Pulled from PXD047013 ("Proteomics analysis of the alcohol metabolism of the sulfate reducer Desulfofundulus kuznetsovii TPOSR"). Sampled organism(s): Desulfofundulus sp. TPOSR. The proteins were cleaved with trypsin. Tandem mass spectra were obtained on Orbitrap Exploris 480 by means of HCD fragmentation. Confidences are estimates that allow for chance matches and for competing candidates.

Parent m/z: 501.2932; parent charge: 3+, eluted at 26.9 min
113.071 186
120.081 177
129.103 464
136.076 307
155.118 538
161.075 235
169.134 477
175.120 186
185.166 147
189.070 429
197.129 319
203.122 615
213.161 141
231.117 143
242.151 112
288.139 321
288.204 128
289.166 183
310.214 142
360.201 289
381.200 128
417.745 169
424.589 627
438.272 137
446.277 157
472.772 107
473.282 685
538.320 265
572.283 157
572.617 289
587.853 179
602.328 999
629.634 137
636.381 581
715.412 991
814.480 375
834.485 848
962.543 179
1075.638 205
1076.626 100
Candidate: VMPVLQPYKLASR
Reliability: 99%
Intensity explained: 38%; Cleavages seen: 7 of 12; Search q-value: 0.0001; Precursor neutral mass: 1500.858 Da
Peak assignments: 136.076 [Imm-Y] | 175.120 [y1] | 203.122 [a2] | 231.117 [b2] | 310.214 [int. PVL] | 417.745 [y7++] | 424.589 [y11+++] | 438.272 [int. PVLQ] | 446.277 [y4] | 472.772 [y8-H2O++] | 538.320 [y9++] | 587.853 [y10++] | 636.381 [y11++] | 834.485 [y7] | 962.543 [y8] | 1075.638 [y9]